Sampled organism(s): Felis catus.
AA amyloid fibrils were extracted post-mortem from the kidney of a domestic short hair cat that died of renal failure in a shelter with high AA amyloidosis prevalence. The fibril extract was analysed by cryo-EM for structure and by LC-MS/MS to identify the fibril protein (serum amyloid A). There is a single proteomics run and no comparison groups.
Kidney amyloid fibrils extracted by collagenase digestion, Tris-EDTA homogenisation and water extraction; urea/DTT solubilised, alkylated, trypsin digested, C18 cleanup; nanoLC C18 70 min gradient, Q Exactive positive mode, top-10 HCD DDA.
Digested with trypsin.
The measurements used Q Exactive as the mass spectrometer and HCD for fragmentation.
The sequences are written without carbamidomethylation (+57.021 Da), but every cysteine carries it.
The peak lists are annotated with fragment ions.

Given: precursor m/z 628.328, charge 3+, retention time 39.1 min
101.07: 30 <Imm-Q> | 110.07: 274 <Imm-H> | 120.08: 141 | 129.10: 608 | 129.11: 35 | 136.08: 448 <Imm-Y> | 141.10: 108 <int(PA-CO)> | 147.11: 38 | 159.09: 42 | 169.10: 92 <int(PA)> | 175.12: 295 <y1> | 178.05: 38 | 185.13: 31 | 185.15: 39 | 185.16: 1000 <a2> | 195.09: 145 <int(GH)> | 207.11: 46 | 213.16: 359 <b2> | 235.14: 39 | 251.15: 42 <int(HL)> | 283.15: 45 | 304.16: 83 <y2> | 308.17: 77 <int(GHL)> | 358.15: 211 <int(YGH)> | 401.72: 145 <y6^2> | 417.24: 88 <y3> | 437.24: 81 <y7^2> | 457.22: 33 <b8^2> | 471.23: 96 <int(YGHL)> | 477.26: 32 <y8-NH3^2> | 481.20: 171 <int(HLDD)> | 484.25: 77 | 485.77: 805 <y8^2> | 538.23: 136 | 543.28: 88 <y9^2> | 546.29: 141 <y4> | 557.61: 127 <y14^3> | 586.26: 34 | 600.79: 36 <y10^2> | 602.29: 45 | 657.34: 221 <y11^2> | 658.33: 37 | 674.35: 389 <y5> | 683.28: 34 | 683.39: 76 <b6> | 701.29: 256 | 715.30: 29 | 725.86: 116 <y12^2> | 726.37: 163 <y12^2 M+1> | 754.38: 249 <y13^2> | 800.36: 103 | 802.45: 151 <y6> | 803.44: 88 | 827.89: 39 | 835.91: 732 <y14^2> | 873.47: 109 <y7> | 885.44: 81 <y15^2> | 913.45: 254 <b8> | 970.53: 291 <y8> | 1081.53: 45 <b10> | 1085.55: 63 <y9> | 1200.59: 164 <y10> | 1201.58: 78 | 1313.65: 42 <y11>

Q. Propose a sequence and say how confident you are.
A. IVYGHLDDPAKQEIER
How sure: 99%